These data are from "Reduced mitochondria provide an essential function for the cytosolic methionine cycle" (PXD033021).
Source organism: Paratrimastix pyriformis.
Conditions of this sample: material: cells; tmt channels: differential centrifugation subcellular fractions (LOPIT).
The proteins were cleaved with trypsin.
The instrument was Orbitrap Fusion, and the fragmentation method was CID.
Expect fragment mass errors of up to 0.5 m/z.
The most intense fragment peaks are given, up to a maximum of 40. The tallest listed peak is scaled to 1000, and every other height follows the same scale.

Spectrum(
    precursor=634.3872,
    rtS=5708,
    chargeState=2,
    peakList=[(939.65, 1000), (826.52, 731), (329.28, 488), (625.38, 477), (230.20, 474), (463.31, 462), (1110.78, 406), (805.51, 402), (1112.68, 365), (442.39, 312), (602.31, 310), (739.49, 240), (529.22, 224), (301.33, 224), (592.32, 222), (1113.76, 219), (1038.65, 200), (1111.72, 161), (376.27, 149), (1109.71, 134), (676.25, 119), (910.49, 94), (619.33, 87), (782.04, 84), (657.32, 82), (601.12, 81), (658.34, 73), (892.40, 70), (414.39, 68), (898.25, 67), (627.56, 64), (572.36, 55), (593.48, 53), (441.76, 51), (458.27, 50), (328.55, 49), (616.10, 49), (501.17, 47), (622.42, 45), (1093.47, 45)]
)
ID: [TMT6plex]-VLSFESK[TMT6plex] - 99%
PTMs: a TMT 6/10/11-plex tag on the N-terminus and a TMT 6/10/11-plex tag on K7; Formula: C53[13C]8H100N10[15N]2O16; Theoretical neutral mass: 1266.7589 Da; Error: +0.7 ppm; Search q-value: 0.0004; Source protein: Uncharacterized protein (PAPYR_9106, A0ABQ8U998); Species: Paratrimastix pyriformis
Assignments: y6+ (939.65), y5+ (826.52), b1+ (329.28), prec-H2O++ (625.38), y2+ (463.31), b5+ (805.51), b2+ (442.39), y4+ (739.49), b3+ (529.22), a1+ (301.33), y3+ (592.32), y1+ (376.27), b6+ (892.40), a2+ (414.39), y3+ 13C (593.48)